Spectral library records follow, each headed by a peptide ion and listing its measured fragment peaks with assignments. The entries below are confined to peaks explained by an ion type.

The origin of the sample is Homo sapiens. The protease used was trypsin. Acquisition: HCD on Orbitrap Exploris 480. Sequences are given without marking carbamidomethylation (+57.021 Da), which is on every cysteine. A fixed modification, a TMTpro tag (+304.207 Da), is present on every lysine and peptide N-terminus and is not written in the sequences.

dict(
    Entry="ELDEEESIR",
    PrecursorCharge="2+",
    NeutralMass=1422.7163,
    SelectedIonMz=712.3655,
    mz=[112.087,158.092,173.128,175.119,201.123,229.118,241.082,245.077,259.092,271.176,288.203,305.214,358.161,358.208,374.119,375.235,406.262,434.257,486.268,487.204,504.278,547.341,615.311,633.320,662.368,744.353,762.363,791.411,860.363,877.389,892.456,920.453,990.474,1049.495,1118.518,1136.528],
    intensity=[8,18,15,89,9,4,6,5,8,10,13,12,5,8,4,43,8,27,4,4,37,10,4,32,35,10,100,26,5,12,4,23,29,15,9,8],
    ann=["R-NH3 immonium","y1-NH3","int SI-CO","y1","int SI","int LD","int EE-H2O","int DE","int EE","y2-NH3","y2","intact tag","int LDE","y3-NH3","int DEE","y3","a1","b1","y4-H2O","int LDEE","y4","b2","y5-H2O","y5","b3","y6-H2O","y6","b4","y7-NH3","y7","a5","b5","y8","b6","b7-H2O","b7"]
)
Posterior probability: 0.99